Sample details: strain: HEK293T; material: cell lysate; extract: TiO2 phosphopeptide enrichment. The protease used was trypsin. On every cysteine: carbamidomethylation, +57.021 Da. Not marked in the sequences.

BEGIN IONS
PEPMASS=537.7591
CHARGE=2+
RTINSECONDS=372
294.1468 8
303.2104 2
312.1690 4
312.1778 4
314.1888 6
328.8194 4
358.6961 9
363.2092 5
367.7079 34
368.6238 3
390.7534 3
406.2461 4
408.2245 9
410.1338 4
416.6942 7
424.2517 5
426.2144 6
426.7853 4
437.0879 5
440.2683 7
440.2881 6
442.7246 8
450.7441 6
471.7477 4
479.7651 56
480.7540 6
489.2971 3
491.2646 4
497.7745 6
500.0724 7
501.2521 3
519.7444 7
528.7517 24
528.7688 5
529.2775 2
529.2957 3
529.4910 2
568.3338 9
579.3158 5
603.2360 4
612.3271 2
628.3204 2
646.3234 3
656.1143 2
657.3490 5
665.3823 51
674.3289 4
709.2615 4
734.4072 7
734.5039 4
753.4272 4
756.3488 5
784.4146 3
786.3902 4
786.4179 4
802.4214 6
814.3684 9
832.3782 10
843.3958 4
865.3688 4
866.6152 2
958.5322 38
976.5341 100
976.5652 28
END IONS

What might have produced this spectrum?
ELS[Phospho]PQHKR
Assignment confidence: almost certain, 99%
Competing matches: none close

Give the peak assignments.
| m/z | ion |
|---|---|
| 303.2104 | y2 |
| 367.7079 | y6-H3PO4²⁺ |
| 410.1338 | b3 |
| 416.6942 | y6²⁺ |
| 424.2517 | y7-H3PO4²⁺ |
| 440.2683 | y3 |
| 528.7517 | parent-H2O²⁺ |
| 568.3338 | y4 |
| 665.3823 | y5 |
| 674.3289 | b6-H3PO4 |
| 734.4072 | y6-H3PO4 |
| 802.4214 | b7-H3PO4 |
| 814.3684 | y6-H2O |
| 832.3782 | y6 |

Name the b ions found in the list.
b3.

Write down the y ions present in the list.
y2, y3, y4, y5 and y6.

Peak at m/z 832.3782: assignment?
The ion observed at m/z 832.3782 is y6. It represents the last 6 residues (SPQHKR), charge 1+.